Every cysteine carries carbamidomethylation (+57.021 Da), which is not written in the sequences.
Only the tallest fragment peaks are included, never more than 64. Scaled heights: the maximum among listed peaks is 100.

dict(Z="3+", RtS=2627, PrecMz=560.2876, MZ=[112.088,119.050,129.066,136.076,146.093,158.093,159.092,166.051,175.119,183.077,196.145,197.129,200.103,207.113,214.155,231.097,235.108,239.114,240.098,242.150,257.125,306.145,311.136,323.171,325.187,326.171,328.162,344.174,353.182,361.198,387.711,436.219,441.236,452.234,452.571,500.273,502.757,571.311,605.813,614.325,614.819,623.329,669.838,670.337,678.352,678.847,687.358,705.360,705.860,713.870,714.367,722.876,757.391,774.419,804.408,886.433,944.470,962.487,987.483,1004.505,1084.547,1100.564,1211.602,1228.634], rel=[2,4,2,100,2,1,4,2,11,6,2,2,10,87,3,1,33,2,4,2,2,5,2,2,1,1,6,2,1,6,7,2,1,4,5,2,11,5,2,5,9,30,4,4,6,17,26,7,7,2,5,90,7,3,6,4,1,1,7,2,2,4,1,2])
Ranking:
- AYAQQLTEWARRW: firm, 99%
Mods: none
Formula: C77H111N23O20
Monoisotopic mass: 1677.8376 Da
Precursor error: +2.0 ppm
Explained intensity: 86%
Bonds covered: 8 of 12
Protein: Protein kinase C and casein kinase substrate in neurons protein 2 (PACSIN2, Q9UNF0)
Measured neutral mass: 1677.841 Da
Order taken from the database: Q5-L6, W9-R11, R12-W13
Annotation: 112.088: imm(R-17), 136.076: imm(Y), 159.092: imm(W), 200.103: internal AQ, 207.113: a2, 214.155: internal QL-28, 231.097: internal TE, 235.108: b2, 242.150: internal QL, 257.125: internal QQ, 306.145: b3, 328.162: internal AQQ, 344.174: y2-17, 361.198: y2, 387.711: y5^2, 452.234: y6^2, 500.273: y3-17, 502.757: y7^2, 571.311: y4-17, 614.325: y9-18^2, 614.819: y9-17^2, 623.329: y9^2, 678.352: y10-18^2, 678.847: y10-17^2, 687.358: y10^2, 713.870: y11-18^2, 714.367: y11-17^2, 722.876: y11^2, 757.391: y5-17, 774.419: y5, 804.408: y12^2, 886.433: y6-17, 987.483: y7-17, 1004.505: y7, 1100.564: y8-17, 1228.634: y9-17

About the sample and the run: Sample source (organism): Homo sapiens. The data were collected using HCD fragmentation.